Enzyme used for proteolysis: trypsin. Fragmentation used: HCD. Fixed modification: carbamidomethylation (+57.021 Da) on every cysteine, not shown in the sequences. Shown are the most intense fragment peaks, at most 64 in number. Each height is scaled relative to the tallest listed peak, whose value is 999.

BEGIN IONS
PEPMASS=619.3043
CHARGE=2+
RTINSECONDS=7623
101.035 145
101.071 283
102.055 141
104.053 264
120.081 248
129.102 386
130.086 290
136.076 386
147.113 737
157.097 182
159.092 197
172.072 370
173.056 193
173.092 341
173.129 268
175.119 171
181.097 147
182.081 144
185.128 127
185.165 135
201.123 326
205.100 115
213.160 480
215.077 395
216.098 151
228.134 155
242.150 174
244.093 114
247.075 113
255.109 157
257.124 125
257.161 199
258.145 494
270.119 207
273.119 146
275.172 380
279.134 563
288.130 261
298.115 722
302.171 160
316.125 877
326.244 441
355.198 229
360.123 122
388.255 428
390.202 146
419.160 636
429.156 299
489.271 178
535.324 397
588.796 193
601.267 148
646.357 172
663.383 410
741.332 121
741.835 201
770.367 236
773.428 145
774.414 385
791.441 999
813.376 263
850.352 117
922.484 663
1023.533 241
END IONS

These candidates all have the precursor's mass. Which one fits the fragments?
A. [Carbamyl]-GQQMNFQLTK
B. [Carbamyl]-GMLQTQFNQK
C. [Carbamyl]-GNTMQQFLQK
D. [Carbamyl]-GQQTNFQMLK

Option C, [Carbamyl]-GNTMQQFLQK. Matched b and y ions: 2 for A, 3 for B, 12 for C and 2 for D.

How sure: 99%
Assignments: 147.113 -> y1 | 275.172 -> y2 | 388.255 -> y3 | 535.324 -> y4 | 663.383 -> y5 | 791.441 -> y6 | 922.484 -> y7 | 1023.533 -> y8 | 101.035 -> b1 | 215.077 -> b2 | 316.125 -> b3 | 850.352 -> b7 | 129.102 -> y1-H2O | 130.086 -> y1-NH3 | 257.161 -> y2-H2O | 258.145 -> y2-NH3 | 646.357 -> y5-NH3 | 774.414 -> y6-NH3 | 298.115 -> b3-H2O | 429.156 -> b4-H2O | 288.130 -> a3 | 216.098 -> internal-NT | 242.150 -> internal-LQ | 257.124 -> internal-QQ | 101.071 -> imm(Q) | 104.053 -> imm(M) | 120.081 -> imm(F)